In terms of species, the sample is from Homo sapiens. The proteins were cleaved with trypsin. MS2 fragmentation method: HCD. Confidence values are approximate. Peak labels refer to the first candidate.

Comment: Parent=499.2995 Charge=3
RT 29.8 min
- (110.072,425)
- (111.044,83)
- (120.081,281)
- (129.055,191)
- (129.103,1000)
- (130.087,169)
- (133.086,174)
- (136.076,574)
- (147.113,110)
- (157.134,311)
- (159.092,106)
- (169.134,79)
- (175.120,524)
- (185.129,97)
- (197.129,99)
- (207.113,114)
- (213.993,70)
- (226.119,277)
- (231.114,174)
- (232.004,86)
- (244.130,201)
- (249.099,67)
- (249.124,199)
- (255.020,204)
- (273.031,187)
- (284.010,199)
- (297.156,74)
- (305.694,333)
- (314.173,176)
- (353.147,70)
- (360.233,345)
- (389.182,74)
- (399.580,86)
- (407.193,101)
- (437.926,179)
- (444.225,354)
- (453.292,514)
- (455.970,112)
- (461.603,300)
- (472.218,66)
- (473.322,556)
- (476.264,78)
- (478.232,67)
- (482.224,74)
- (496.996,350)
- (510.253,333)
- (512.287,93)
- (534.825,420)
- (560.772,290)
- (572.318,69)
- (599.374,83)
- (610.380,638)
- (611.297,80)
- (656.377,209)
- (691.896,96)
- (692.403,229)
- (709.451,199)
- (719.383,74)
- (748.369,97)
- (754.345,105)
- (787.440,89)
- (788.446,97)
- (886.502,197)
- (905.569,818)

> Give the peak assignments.
y8 at 905.569; y5 at 610.380; imm Y at 136.076; y4 at 473.322; y1 at 175.120; y8(2+) at 453.292; imm H at 110.072; y9(2+) at 534.825; y3 at 360.233; y5(2+) at 305.694; a2 at 157.134; y12(3+) at 461.603; y11(2+) at 656.377; internal DK at 244.130; y6 at 709.451; b8 at 886.502; y11(3+) at 437.926; internal DKY at 407.193; internal PV at 197.129; b2 at 185.129; y12(2+) at 691.896; b9(2+) at 512.287; b7 at 787.440; y10(3+) at 399.580; internal PV-28 at 169.134; internal ADKY at 478.232

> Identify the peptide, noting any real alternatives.
LADKYPVVHIGKR
Probability: 0.99